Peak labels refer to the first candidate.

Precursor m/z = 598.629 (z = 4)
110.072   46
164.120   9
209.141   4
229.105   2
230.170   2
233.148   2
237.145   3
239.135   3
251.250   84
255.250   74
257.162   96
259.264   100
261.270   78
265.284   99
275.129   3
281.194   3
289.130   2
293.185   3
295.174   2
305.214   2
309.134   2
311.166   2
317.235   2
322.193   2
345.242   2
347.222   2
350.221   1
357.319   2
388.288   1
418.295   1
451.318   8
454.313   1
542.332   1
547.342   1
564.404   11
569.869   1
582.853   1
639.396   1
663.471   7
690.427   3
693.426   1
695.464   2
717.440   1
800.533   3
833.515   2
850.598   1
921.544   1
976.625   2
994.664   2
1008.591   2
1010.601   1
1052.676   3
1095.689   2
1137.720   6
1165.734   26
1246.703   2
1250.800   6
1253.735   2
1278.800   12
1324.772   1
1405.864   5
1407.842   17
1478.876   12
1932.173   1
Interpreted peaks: y1 451.318 | y2 564.404 | y3 663.471 | y4 800.533 | y5(3+) 305.214 | b1 418.295 | b2 850.598 | b3(2+) 454.313 | b4 994.664 | b7 1278.800 | b8 1407.842 | b9 1478.876 | y7-H2O 1095.689 | y10-H2O(2+) 690.427 | a7 1250.800 | imm. H 110.072
Assignment: (+304.21)-LK(+304.21)GSGNLEAIHVIK(+304.21) (99%)
PTMs: a TMTpro tag on the N-terminus, a TMTpro tag on K2 and a TMTpro tag on K14
Elemental formula: C90[13C]21H190N22[15N]6O28
Calculated mass: 2390.4831 Da
Matched intensity: 17%
Bonds covered: 11 of 13
From protein: T-complex protein 1 subunit beta (Cct2, G3HZ42)
Taxon: Cricetulus griseus
Neutral mass: 2390.487 Da

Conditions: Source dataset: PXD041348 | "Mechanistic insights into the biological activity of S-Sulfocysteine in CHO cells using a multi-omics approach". Source species: Cricetulus griseus. The study examines how S-sulfocysteine, a cysteine derivative used in feeds, is taken up and metabolized by antibody-producing CHO-K1 GS cells during a fed-batch process. Cells fed cysteine or S-sulfocysteine were sampled over culture days for metabolomics and TMT-based proteomics. These runs are high-pH fractions of one TMT-multiplexed day-10 proteome sample. The sample: run type: fraction series; strain: CHO-K1 GS; material: cells; extract: tryptic peptides, high pH reversed-phase fraction; fraction: fraction 4. Digestion of the proteins employed trypsin. Tandem mass spectra were obtained on timsTOF Pro.